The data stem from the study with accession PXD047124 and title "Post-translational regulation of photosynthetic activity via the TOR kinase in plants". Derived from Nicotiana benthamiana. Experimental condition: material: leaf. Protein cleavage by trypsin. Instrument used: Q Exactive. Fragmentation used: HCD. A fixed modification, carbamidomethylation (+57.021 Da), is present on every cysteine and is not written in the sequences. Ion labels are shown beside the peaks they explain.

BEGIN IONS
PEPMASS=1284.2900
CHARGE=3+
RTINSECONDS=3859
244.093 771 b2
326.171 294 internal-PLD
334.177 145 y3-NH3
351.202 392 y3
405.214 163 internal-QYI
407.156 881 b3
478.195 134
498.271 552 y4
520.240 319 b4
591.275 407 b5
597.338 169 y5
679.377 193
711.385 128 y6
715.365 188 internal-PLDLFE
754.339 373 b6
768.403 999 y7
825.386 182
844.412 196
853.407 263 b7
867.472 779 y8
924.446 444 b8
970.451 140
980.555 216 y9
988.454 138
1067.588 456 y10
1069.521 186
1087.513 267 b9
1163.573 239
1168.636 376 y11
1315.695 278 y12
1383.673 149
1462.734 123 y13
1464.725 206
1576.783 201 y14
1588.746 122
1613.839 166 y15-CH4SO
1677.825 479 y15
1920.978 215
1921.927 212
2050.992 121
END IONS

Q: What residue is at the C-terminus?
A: K, lysine.

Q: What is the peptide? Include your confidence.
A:
1. DQYIAYVAYPLDLFEEGSVTNM[Oxidation]FTSIVGNVFGFK 99%

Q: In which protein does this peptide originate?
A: Ribulose bisphosphate carboxylase large chain (rbcL, Q3C1J4, Nicotiana sylvestris), residues 95 to 128 (shared; other genes: 1).

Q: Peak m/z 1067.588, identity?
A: The peak at m/z 1067.588 is y10: the last 10 residues (SIVGNVFGFK), charge 1+.

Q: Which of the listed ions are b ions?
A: b2, b3, b4, b5, b6, b7, b8 and b9.